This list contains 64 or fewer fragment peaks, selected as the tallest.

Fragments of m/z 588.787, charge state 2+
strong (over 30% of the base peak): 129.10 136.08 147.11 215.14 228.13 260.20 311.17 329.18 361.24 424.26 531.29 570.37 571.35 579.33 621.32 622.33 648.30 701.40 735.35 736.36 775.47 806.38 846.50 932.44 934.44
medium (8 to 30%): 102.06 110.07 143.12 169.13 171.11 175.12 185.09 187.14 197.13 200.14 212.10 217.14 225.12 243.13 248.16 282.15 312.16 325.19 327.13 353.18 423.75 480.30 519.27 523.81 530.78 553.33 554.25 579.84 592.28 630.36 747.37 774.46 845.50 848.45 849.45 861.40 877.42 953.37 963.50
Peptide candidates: {"EIGAASEAWSR": 0.99}
PTMs: none
Chemical formula: C50H77N15O18
Cleavages seen: 7 of 10
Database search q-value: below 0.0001
Protein: DUF2059 domain-containing protein (Celly_2199, F0RFP5)
Protein's organism: Cellulophaga lytica
Precursor neutral mass: 1175.559 Da
Stretches of unproven order: E1-I2, A8-S10
Matched peaks: 102.06 a1, 175.12 y1, 215.14 a2, 225.12 b2-H2O, 243.13 b2, 282.15 b3-H2O, 353.18 b4-H2O, 519.27 y4, 648.30 y5, 735.35 y6, 806.38 y7, 877.42 y8, 934.44 y9
Apparently also in the isolation window: MNKEGYDDIAVVQER (3+), giving 531.29 y4, 630.36 y5, 701.40 y6, 953.37 b8

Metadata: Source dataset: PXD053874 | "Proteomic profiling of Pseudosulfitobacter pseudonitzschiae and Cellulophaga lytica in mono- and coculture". Organisms in this study: Cellulophaga lytica and Pseudosulfitobacter pseudonitzschiae. Conditions of this sample: material: cells from agar colonies; medium: RMAR agar (1.2% agar). Digest: trypsin. These are HCD spectra acquired on Orbitrap Exploris 480.